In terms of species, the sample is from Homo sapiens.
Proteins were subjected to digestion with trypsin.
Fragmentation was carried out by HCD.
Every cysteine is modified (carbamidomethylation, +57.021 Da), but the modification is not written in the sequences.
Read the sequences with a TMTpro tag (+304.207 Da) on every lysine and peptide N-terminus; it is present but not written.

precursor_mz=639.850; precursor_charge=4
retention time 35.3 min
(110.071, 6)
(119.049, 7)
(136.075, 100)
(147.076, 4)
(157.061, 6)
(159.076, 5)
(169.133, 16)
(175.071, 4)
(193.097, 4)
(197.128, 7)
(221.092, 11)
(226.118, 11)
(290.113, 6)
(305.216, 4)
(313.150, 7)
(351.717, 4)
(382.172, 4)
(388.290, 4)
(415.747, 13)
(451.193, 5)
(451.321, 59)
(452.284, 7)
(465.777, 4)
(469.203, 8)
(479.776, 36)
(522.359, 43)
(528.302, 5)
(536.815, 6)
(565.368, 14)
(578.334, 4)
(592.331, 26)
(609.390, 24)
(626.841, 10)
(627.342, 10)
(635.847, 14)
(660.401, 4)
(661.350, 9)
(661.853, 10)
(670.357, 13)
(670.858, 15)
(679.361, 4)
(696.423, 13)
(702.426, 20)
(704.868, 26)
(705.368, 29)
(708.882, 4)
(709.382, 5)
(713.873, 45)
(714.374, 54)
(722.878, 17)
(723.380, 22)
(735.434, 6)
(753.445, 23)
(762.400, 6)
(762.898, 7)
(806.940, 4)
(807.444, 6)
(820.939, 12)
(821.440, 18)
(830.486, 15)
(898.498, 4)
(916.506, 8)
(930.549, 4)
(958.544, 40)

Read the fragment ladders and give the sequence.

The precursor m/z of 639.850 at charge 4+ translates to a neutral mass of 2555.371 Da.

y ladder, starting at 19.018 for water plus a proton, read from the C-terminus:
y1 451.321: +432.303 = K(+304.21)
y2 522.359: +71.038 = A
y3 609.390: +87.031 = S
y4 696.423: +87.033 = S
y5 753.445: +57.022 = G
y6 916.506: +163.061 = Y
Going from the last y ion to the whole peptide (MH+): 1639.87 = an unread stretch

b series, read from the N-terminus, beginning at a proton (1.007):
b1 452.284: +451.277 = F with the terminal +304.21
b2 565.368: +113.084 = L/I
b3 702.426: +137.058 = H
b4 830.486: +128.060 = Q
b5 958.544: +128.058 = Q

Joining the ladders at b 958.544 and y 916.506: 682.34 = an unread stretch

Reading, N- to C-terminus: FLHQQ[682.34]YGSSAK (unresolved stretches are given as masses). L is written for L/I.

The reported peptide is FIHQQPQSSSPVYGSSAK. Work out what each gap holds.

682.34 Da is PQSSSPV, whose residues add up to 682.329.
Total: 2555.363 Da calculated, 2555.371 Da from the precursor.

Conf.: 0.99
Ions assigned: 110.071 (immonium H) | 136.075 (immonium Y) | 147.076 (int. SS-CO) | 157.061 (int. SS-H2O) | 159.076 (int. SA) | 169.133 (int. PV-CO) | 175.071 (int. SS) | 193.097 (int. YG-CO) | 197.128 (int. PV) | 221.092 (int. YG) | 226.118 (int. QP) | 305.216 (intact tag) | 313.150 (int. PQS) | 351.717 (b3^2+) | 415.747 (b4^2+) | 451.321 (y1) | 452.284 (b1) | 479.776 (b5^2+) | 522.359 (y2) | 528.302 (b6^2+) | 565.368 (b2) | 592.331 (b7^2+) | 609.390 (y3) | 626.841 (b8-H2O^2+) | 627.342 (b8-H2O^2+ isotope) | 635.847 (b8^2+) | 670.357 (b9-H2O^2+) | 670.858 (b9-H2O^2+ isotope) | 679.361 (b9^2+) | 696.423 (y4) | 702.426 (b3) | 713.873 (b10-H2O^2+) | 714.374 (b10-H2O^2+ isotope) | 722.878 (b10^2+) | 723.380 (b10^2+ isotope) | 735.434 (y5-H2O) | 753.445 (y5) | 762.400 (b11-H2O^2+) | 762.898 (b11-NH3^2+) | 820.939 (b12^2+) | 821.440 (b12^2+ isotope) | 830.486 (b4) | 898.498 (y6-H2O) | 916.506 (y6) | 930.549 (a5) | 958.544 (b5)